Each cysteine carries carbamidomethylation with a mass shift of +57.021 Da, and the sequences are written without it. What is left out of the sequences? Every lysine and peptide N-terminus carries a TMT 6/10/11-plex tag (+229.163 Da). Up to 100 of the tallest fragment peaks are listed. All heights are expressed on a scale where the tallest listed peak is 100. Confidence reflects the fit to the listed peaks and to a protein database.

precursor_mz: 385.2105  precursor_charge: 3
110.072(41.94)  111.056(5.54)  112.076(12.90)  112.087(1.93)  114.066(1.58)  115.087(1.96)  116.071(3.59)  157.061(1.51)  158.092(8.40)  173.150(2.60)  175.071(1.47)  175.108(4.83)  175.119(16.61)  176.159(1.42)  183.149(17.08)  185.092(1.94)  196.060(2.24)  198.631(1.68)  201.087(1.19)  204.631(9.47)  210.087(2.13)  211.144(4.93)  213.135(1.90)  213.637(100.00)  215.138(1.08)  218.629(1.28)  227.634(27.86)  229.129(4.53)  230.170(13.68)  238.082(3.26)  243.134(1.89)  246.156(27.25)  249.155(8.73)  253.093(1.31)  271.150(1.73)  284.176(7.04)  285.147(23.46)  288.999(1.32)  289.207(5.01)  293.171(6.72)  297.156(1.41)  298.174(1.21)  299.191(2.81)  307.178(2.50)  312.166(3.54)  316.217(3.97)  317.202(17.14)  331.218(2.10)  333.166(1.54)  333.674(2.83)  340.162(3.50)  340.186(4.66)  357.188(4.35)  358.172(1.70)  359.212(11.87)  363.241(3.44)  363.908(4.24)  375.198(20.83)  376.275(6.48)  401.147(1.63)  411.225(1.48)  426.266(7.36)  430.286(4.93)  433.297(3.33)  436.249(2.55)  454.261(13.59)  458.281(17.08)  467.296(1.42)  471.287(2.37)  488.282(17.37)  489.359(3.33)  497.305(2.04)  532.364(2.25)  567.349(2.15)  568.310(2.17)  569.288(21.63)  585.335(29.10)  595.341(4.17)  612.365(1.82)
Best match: SHDPIEAR
Assignment confidence: secure, 99%
Modified residues: only the fixed ones
Formula: C46[13C]4H81N14[15N]O16
Calculated monoisotopic mass: 1152.6090 Da
Precursor mass error: +0.6 ppm
Bond coverage: 7 of 7
Annotation:
110.07	imm(H)
112.09	imm(R-NH3)
158.09	y1-NH3+
175.12	y1+
183.15	internal PI-CO
201.09	internal EA
211.14	internal PI
215.14	internal IE-CO
218.63	b2-H2O++
227.63	b2++
229.13	y2-NH3+
230.17	whole tag
243.13	internal IE
246.16	y2+
253.09	internal HD
285.15	b3++
289.21	a1+
293.17	y5++
317.20	b1+
333.67	b4++
340.19	internal PIE
357.19	y3-H2O+
358.17	y3-NH3+
375.20	y3+
411.23	internal PIEA
426.27	a2+
436.25	b2-H2O+
454.26	b2+
488.28	y4+
568.31	y5-NH3+
569.29	b3+
585.34	y5+

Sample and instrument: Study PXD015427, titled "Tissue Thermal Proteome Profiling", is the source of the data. Origin (species): Rattus norvegicus. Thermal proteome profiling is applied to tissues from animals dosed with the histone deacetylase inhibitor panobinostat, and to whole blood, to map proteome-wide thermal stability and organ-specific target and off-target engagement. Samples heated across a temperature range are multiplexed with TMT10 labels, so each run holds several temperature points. The peptides come from proteins digested with trypsin. Instrument = Q Exactive; fragmentation = HCD.